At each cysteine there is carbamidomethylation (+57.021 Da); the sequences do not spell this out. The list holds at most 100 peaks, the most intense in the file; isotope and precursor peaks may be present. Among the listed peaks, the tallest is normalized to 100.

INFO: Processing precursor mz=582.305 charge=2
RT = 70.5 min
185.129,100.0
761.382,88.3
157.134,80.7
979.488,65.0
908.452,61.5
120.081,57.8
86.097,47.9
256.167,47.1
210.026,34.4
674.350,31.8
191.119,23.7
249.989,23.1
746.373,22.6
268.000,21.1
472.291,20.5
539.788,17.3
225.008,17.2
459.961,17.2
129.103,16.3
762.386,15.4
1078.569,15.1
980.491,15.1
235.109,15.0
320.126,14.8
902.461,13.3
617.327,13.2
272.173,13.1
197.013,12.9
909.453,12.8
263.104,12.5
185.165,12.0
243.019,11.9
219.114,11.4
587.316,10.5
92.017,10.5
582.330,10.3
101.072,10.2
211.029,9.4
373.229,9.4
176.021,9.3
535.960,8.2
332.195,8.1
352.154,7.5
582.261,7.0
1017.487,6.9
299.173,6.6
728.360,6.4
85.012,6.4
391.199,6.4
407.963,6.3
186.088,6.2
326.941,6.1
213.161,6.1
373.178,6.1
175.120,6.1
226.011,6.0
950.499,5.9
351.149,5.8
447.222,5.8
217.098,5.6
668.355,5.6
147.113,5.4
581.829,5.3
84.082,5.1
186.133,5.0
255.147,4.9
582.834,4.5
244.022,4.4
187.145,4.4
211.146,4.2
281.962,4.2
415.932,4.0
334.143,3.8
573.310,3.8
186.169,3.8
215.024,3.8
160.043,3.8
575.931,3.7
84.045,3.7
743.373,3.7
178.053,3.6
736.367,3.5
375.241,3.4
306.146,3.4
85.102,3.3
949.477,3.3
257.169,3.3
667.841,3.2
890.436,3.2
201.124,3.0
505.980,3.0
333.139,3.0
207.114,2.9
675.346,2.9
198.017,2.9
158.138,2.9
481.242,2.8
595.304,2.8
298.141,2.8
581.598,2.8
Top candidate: ALAFSSDVTPR
ID confidence: secure, 99%
Modified residues: none; Monoisotopic mass: 1162.5982 Da; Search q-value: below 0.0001; Precursor neutral mass: 1162.595 Da; Order not fixed by the main ion series: A1-L2, V8-T9
Matched peaks: 86.10 L/I immonium, 120.08 F immonium, 157.13 a2, 158.14 a2 M+1, 175.12 y1, 185.13 b2, 186.13 b2 M+1, 191.12 AF-CO internal, 201.12 VT internal, 207.11 FS-CO internal, 217.10 FS-H2O internal, 219.11 AF internal, 235.11 FS internal, 255.15 y2-NH3, 256.17 b3, 257.17 b3 M+1, 272.17 y2, 306.15 AFS internal, 472.29 y4, 481.24 y9-H2O²⁺, 573.31 parent-H2O²⁺, 587.32 y5, 674.35 y6, 743.37 y7-H2O, 761.38 y7, 762.39 y7 M+1, 890.44 y8-H2O, 908.45 y8, 909.45 y8 M+1, 979.49 y9, 980.49 y9 M+1

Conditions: Proteins were cut into peptides with trypsin. Tandem mass spectra were obtained on Q Exactive.